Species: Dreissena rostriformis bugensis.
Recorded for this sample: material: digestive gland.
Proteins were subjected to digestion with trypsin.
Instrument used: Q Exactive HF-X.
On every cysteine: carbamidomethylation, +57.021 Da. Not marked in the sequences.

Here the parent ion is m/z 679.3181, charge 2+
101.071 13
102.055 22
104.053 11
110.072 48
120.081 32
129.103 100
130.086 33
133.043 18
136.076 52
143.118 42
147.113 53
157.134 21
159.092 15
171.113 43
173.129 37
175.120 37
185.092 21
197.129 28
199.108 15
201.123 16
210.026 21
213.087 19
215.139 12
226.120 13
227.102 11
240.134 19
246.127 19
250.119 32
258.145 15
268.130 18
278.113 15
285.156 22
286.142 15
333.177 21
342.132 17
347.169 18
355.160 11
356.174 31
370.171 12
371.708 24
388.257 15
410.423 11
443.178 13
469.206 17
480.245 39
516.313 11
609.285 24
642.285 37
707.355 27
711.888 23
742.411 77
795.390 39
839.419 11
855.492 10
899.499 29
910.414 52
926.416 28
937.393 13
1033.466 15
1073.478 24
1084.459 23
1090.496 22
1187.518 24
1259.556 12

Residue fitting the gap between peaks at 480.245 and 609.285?
With a residue mass of 129.043, glutamate (E) matches the gap of 129.040.

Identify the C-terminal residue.
Lysine, symbol K.

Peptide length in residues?
12 residues in total.

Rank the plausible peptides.
VANYDSVEFGEK
Reliability: 99%

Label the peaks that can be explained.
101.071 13 unknown
102.055 22 imm(E)
104.053 11 unknown
110.072 48 unknown
120.081 32 imm(F)
129.103 100 y1-H2O
130.086 33 y1-NH3
133.043 18 unknown
136.076 52 imm(Y)
143.118 42 a2
147.113 53 y1
157.134 21 unknown
159.092 15 unknown
171.113 43 b2
173.129 37 unknown
175.120 37 unknown
185.092 21 unknown
197.129 28 unknown
199.108 15 unknown
201.123 16 unknown
210.026 21 unknown
213.087 19 unknown
215.139 12 unknown
226.120 13 unknown
227.102 11 unknown
240.134 19 unknown
246.127 19 unknown
250.119 32 unknown
258.145 15 y2-H2O
268.130 18 b3-NH3
278.113 15 unknown
285.156 22 b3
286.142 15 unknown
333.177 21 y3
342.132 17 unknown
347.169 18 unknown
355.160 11 unknown
356.174 31 unknown
370.171 12 unknown
371.708 24 unknown
388.257 15 unknown
410.423 11 unknown
443.178 13 unknown
469.206 17 unknown
480.245 39 y4
516.313 11 unknown
609.285 24 y5
642.285 37 unknown
707.355 27 unknown
711.888 23 unknown
742.411 77 unknown
795.390 39 y7
839.419 11 unknown
855.492 10 unknown
899.499 29 unknown
910.414 52 y8
926.416 28 unknown
937.393 13 unknown
1033.466 15 unknown
1073.478 24 y9
1084.459 23 unknown
1090.496 22 unknown
1187.518 24 y10
1259.556 12 unknown

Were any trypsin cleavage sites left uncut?
The peptide contains none.

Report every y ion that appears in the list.
y1, y3, y4, y5, y7, y8, y9 and y10.

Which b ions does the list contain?
b2 and b3.

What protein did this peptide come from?
Peroxisomal multifunctional enzyme type 2 (DPMN_113046, A0A9D4KHP8, Dreissena polymorpha), residues 70 to 81.